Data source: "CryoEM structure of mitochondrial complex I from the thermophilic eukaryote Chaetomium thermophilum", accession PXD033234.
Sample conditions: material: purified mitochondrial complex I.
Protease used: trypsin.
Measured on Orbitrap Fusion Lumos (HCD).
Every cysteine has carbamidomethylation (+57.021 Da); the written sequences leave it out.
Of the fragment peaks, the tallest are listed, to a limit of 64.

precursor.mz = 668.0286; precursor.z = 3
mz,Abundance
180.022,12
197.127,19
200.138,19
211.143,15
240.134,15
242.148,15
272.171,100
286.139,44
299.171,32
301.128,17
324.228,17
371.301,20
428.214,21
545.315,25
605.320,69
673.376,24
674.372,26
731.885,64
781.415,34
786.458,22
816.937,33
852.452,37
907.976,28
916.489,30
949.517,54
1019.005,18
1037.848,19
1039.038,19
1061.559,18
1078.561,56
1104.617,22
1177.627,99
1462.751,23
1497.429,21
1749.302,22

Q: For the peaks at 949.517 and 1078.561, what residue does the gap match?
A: Gap 129.044: glutamate (E), residue mass 129.043.

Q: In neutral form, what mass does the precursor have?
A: The expression (m/z − 1.00728) × 3 evaluates to 2001.064 Da.

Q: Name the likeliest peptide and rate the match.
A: {"GIQAAVDAVVEYLQQNKR": "99%"}

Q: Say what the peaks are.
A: 242.148 internal-IQ, 286.139 internal-AVD, 299.171 b(3), 545.315 y(4), 673.376 y(5), 674.372 y(11)++, 731.885 y(12)++, 781.415 y(13)++, 786.458 y(6), 816.937 y(14)++, 852.452 y(15)++, 907.976 y(16)-NH3++, 916.489 y(16)++, 949.517 y(7), 1078.561 y(8), 1177.627 y(9), 1462.751 y(12)

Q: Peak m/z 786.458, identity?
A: Ion y(6) is the peak at m/z 786.458: the last 6 residues (LQQNKR), charge 1+.

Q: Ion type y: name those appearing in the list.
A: y4, y5, y6, y7, y8, y9, y11, y12, y13, y14, y15 and y16.

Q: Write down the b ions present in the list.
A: b3.